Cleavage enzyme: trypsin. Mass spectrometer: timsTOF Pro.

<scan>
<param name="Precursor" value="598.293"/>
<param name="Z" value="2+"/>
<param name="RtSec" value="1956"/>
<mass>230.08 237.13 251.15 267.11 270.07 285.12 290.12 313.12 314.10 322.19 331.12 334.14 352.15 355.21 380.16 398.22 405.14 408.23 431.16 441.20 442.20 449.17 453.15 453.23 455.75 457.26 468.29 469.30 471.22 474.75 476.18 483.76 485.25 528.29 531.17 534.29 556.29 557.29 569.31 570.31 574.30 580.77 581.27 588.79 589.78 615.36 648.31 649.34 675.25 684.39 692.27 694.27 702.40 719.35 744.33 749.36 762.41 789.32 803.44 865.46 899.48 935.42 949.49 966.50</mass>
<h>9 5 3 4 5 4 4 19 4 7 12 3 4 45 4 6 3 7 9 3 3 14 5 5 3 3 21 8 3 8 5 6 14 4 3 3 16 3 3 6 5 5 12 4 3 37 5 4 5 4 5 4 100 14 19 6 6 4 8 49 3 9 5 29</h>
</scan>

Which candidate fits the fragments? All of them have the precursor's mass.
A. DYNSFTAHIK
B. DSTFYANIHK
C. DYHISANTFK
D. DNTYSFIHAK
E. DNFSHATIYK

It's D: DNTYSFIHAK. Totals of matched b and y ions: 2 for A, 0 for B, 0 for C, 9 for D and 3 for E.

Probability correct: 99%
Peaks accounted for: y3 355.21 | y4 468.29 | y5 615.36 | y6 702.40 | y7 865.46 | y8 966.50 | y8 2+ 483.76 | b2 230.08 | b3 331.12 | y6-H2O 684.39 | y8-H2O 2+ 474.75 | b3-H2O 313.12 | b3-NH3 314.10 | b4-H2O 476.18 | precursor-NH3 2+ 589.78 | IHA internal 322.19 | TYS-H2O internal 334.14 | TYS internal 352.15 | FIH internal 398.22 | SFIH internal 485.25